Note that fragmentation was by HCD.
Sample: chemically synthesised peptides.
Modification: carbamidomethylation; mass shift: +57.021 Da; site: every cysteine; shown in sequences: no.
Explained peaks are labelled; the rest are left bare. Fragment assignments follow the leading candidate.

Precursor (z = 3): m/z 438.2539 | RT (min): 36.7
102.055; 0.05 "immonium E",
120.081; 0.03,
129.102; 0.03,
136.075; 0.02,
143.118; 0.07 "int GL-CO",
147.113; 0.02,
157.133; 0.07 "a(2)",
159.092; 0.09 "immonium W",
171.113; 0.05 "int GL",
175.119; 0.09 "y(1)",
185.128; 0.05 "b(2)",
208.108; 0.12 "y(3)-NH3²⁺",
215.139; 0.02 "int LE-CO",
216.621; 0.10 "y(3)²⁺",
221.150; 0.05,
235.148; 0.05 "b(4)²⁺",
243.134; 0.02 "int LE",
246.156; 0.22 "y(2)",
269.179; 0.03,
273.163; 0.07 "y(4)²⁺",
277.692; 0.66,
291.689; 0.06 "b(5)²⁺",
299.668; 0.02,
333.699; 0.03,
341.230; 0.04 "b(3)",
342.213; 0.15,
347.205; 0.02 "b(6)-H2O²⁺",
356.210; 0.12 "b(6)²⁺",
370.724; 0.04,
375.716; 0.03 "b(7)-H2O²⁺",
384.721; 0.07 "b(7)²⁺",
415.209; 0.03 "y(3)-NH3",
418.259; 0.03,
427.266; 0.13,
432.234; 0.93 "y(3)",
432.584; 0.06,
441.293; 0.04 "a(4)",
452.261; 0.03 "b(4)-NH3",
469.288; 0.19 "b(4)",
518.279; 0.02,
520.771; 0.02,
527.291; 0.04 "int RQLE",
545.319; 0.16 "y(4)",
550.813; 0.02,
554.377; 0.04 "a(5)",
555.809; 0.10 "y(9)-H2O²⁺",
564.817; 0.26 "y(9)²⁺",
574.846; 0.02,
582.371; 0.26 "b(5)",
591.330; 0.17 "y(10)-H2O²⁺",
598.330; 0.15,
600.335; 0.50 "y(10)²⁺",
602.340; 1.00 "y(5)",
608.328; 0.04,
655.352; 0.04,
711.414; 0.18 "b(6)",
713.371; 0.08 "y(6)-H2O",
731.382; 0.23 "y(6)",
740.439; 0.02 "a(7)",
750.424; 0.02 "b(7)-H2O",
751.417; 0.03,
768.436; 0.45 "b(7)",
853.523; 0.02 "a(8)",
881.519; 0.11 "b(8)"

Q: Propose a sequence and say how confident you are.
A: LARQLEGLWAR
How sure: secure